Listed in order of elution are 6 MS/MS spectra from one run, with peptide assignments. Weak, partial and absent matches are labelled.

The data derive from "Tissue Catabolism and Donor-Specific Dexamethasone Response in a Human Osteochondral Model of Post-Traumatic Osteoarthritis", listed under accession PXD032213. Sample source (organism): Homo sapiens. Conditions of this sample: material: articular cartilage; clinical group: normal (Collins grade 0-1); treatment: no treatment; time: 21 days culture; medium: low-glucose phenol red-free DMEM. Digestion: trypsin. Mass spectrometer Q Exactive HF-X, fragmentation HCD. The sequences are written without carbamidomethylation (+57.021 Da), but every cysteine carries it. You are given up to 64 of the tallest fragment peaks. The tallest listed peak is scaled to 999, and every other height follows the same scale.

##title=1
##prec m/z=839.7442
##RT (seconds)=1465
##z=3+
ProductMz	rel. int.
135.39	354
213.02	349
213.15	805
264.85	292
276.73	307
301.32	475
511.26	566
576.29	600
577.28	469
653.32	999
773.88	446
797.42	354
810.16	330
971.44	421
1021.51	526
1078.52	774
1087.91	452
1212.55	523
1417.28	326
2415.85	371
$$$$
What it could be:
1) GDRGETGAVGAP[Oxidation]GAPGPP[Oxidation]GSP[Oxidation]GPAGPTGK (very low, 25%)
Annotation:
| m/z | ion |
|---|---|
| 576.29 | y13++ |
| 653.32 | y15++ |
| 773.88 | y18++ |
| 797.42 | y9 |
| 971.44 | b11 |
| 1212.55 | b14 |

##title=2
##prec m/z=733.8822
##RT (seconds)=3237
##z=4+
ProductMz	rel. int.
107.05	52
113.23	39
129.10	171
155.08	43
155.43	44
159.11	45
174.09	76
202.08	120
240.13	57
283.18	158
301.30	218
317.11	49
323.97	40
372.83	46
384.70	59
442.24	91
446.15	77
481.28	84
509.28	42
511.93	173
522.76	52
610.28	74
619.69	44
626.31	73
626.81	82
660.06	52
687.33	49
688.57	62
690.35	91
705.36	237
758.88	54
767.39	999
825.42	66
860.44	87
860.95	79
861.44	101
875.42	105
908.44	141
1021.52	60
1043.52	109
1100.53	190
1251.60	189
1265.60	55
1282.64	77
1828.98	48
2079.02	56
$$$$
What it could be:
1) GPP[Oxidation]GPP[Oxidation]GIP[Oxidation]GPAGISVPGKP[Oxidation]GQQGPTGAP[Oxidation]GPR (very low, 35%)
Annotation:
| m/z | ion |
|---|---|
| 155.08 | b2 |
| 240.13 | a3 |
| 283.18 | int PGK |
| 384.70 | y8++ |
| 442.24 | y4 |
| 511.93 | y16+++ |
| 626.31 | y13++ |
| 626.81 | y13++ isotope |
| 687.33 | b8-H2O |
| 690.35 | y14++ |
| 705.36 | b8 |
| 758.88 | y16-NH3++ |
| 767.39 | y16++ |
| 825.42 | y9 |
| 860.44 | y18++ |
| 875.42 | b10 |
| 1043.52 | b12 |
| 1100.53 | b13 |
| 1251.60 | y13 |
| 1282.64 | b15-H2O |

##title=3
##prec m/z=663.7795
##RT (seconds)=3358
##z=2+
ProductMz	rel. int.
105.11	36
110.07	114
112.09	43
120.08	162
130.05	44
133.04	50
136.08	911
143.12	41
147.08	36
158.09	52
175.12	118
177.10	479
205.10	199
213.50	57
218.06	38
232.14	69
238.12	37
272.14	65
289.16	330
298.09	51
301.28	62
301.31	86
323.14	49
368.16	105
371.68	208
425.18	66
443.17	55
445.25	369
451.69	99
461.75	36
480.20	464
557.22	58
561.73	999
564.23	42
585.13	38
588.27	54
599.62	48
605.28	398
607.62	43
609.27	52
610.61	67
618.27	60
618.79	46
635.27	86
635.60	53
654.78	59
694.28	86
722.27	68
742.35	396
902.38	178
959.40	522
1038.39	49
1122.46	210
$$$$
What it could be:
1) GFYGCHCGVGGR (very high, 99%)
Matched intensity: 87%
Bond coverage: 10 of 11
Protein: Phospholipase A2, membrane associated (PLA2G2A, P14555)
Position in protein: 42-53
Protein's organism: Homo sapiens
Stretches of unproven order: G8-V9
Annotation:
| m/z | ion |
|---|---|
| 110.07 | Imm-H |
| 112.09 | Imm-R-NH3 |
| 120.08 | Imm-F |
| 133.04 | Imm-C(cam) |
| 136.08 | Imm-Y |
| 158.09 | y1-NH3 |
| 175.12 | y1 |
| 177.10 | a2 |
| 205.10 | b2 |
| 218.06 | int GC |
| 232.14 | y2 |
| 272.14 | y3-NH3 |
| 289.16 | y3 |
| 368.16 | b3 |
| 371.68 | y7++ |
| 425.18 | b4 |
| 443.17 | y8-NH3++ |
| 445.25 | y5 |
| 451.69 | y8++ |
| 480.20 | y9++ |
| 561.73 | y10++ |
| 605.28 | y6 |
| 635.27 | y11++ |
| 654.78 | precursor-H2O++ |
| 694.28 | a6 |
| 722.27 | b6 |
| 742.35 | y7 |
| 902.38 | y8 |
| 959.40 | y9 |
| 1038.39 | b9 |
| 1122.46 | y10 |

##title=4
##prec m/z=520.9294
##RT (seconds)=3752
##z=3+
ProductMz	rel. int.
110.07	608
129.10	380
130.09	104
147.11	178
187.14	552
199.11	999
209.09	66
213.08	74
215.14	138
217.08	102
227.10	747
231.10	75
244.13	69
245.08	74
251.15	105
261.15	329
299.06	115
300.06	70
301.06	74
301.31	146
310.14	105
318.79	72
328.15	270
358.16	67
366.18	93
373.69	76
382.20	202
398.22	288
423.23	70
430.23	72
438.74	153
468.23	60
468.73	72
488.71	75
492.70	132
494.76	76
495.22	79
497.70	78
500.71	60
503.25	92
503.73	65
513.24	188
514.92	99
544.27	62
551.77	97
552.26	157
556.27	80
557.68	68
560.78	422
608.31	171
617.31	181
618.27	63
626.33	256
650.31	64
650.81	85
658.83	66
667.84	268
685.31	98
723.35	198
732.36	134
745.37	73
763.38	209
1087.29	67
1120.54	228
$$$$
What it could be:
1) EPTLN[Deamidated]KVLDACDGK (low, 50%)
Annotation:
| m/z | ion |
|---|---|
| 129.10 | y1-H2O |
| 130.09 | y1-NH3 |
| 147.11 | y1 |
| 187.14 | int TL-CO |
| 199.11 | a2 |
| 209.09 | b2-H2O |
| 215.14 | int TL |
| 227.10 | b2 |
| 231.10 | y4-H2O++ |
| 244.13 | int N[Deamidated]K |
| 310.14 | b3-H2O |
| 328.15 | b3 |
| 423.23 | b4-H2O |
| 503.25 | y9++ |
| 514.92 | precursor-H2O+++ |
| 551.77 | y10-H2O++ |
| 552.26 | y10-NH3++ |
| 556.27 | b5 |
| 560.78 | y10++ |
| 608.31 | y11-H2O++ |
| 617.31 | y11++ |
| 658.83 | y12-H2O++ |
| 667.84 | y12++ |
| 1120.54 | y10 |

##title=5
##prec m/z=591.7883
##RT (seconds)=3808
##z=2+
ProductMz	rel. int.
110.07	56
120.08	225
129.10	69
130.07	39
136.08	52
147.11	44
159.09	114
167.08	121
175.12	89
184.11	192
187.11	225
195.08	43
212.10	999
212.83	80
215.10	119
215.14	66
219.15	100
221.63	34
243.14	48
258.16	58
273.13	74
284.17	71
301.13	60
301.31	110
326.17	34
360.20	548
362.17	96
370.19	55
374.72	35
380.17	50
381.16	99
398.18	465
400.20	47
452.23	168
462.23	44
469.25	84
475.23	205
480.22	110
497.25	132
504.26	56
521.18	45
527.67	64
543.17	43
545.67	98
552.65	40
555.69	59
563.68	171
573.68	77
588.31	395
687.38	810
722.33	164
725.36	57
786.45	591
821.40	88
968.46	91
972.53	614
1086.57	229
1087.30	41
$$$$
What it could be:
1) DVFVSMGYHK (high, 85%)
Matched intensity: 15%
Bond coverage: 6 of 9
Protein: Hyaluronan and proteoglycan link protein 1 (HAPLN1, P10915)
Position in protein: 93-102
Protein's organism: Homo sapiens
Stretches of unproven order: D1-V2, S5-M6, G7-Y8
Annotation:
| m/z | ion |
|---|---|
| 110.07 | Imm-H |
| 120.08 | Imm-F |
| 129.10 | y1-H2O |
| 136.08 | Imm-Y |
| 147.11 | y1 |
| 187.11 | a2 |
| 215.10 | b2 |
| 284.17 | y2 |
| 362.17 | b3 |
| 504.26 | y4 |
| 722.33 | y6 |
| 821.40 | y7 |
| 968.46 | y8 |

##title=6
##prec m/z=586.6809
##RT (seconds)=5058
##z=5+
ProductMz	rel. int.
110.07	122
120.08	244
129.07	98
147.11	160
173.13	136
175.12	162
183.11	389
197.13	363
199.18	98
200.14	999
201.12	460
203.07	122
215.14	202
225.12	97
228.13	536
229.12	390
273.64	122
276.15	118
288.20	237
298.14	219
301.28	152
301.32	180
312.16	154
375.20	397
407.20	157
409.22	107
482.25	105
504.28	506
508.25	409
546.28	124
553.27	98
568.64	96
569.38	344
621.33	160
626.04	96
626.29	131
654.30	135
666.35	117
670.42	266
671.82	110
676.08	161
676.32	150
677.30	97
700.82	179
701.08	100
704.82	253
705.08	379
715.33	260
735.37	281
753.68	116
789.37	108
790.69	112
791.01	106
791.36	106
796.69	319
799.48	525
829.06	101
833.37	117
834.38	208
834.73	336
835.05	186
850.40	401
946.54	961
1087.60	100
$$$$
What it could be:
1) IDSLLEN[Deamidated]DRQQTHMLDVMQDHFSR (very low, 35%)
2) IDSLLENDRQQ[Deamidated]THMLDVMQDHFSR (very low, 15%)
3) IDSLLENDRQ[Deamidated]QTHMLDVMQDHFSR (very low, 15%)
4) IDSLLENDRQQTHMLDVMQDHFSR picked at isotope +1 (very low, 10%)
Annotation (first sequence):
| m/z | ion |
|---|---|
| 110.07 | Imm-H |
| 120.08 | Imm-F |
| 175.12 | y1 |
| 201.12 | a2 |
| 229.12 | b2 |
| 273.64 | y4++ |
| 298.14 | b3-H2O |
| 409.22 | y3 |
| 546.28 | y4 |
| 715.33 | y17+++ |
| 753.68 | y18+++ |
| 789.37 | y6 |
| 796.69 | y19+++ |
| 833.37 | b14-NH3++ |
| 834.38 | y20+++ |